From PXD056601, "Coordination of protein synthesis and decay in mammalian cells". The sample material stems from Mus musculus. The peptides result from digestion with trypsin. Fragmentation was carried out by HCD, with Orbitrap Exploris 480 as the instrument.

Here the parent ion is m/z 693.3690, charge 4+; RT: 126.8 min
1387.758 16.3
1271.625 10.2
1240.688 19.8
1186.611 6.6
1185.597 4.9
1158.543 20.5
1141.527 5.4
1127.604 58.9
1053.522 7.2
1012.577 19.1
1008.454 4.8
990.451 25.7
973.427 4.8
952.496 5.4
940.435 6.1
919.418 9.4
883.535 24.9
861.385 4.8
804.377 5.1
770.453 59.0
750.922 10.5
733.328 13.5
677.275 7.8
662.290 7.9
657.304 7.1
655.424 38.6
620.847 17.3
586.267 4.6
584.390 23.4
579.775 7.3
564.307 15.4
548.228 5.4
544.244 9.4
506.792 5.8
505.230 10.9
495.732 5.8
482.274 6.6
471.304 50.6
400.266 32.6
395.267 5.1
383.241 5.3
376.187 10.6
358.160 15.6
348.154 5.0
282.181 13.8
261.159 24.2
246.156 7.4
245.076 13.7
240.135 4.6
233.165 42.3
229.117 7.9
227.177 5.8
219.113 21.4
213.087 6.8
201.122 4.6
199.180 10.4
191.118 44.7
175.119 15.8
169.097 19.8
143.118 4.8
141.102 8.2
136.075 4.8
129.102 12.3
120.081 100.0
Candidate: ITSVFYM(+15.99)LWLPYIIYFLLESSR [tentative]
Observed mass: 2769.447 Da
Peaks accounted for:
y1 +R	175.119
y9	1127.604
y9^2	564.307
y10 +I	1240.688
y10^2	620.847
imm F	120.081
imm Y	136.075
Probably co-isolated: FSDHVALLSVFQAWDDAR (3+, m/z 693.01): y2 246.156, y5 662.290, y6 733.328, y7 861.385, y8 1008.454